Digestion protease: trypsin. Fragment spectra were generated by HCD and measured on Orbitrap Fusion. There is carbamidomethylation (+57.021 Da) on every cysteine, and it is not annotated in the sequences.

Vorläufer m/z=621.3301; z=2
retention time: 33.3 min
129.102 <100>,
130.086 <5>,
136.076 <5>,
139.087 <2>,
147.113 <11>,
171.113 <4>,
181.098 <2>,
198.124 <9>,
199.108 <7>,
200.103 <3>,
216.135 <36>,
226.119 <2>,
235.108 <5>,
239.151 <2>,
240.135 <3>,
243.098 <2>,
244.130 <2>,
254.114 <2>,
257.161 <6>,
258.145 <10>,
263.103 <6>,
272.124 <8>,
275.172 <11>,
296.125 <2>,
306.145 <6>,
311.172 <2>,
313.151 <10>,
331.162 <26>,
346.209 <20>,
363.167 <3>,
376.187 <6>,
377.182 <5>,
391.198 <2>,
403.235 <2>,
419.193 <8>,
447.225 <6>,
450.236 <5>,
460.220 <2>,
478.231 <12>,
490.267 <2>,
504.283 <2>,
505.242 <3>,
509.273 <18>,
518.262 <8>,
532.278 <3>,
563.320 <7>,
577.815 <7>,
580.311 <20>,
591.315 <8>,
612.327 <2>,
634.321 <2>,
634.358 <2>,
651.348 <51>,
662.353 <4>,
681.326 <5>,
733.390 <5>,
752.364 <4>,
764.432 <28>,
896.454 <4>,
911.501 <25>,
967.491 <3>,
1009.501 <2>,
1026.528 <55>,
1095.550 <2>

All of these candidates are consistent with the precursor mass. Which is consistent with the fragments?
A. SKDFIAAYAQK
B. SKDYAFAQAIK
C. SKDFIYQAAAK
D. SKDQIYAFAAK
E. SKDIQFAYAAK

Option A.

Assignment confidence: firm, 99%
Labelled peaks: 129.102 y1-H2O | 1026.528 y9 | 651.348 y6 | 216.135 b2 | 764.432 y7 | 331.162 b3 | 911.501 y8 | 580.311 y5 | 346.209 y3 | 509.273 y4 | 478.231 b4 | 275.172 y2 | 147.113 y1 | 258.145 y2-NH3 | 313.151 b3-H2O | 198.124 b2-H2O | 591.315 b5 | 199.108 b2-NH3 | 563.320 a5 | 577.815 y10++ | 376.187 internal DFI | 257.161 y2-H2O | 447.225 internal DFIA | 263.103 internal DF | 306.145 internal AAY | 733.390 b7 | 377.182 internal AAYA | 130.086 y1-NH3 | 235.108 internal AY | 136.076 Y immonium | 450.236 a4 | 896.454 b8 | 662.353 b6 | 967.491 b9 | 200.103 internal AQ | 363.167 internal YAQ | 612.327 precursor-H2O++ | 1009.501 y9-NH3 | 244.130 internal KD | 460.220 b4-H2O | 634.321 y6-NH3 | 403.235 internal FIAA | 504.283 internal KDFI | 634.358 a6 | 391.198 internal KDF | 1095.550 b10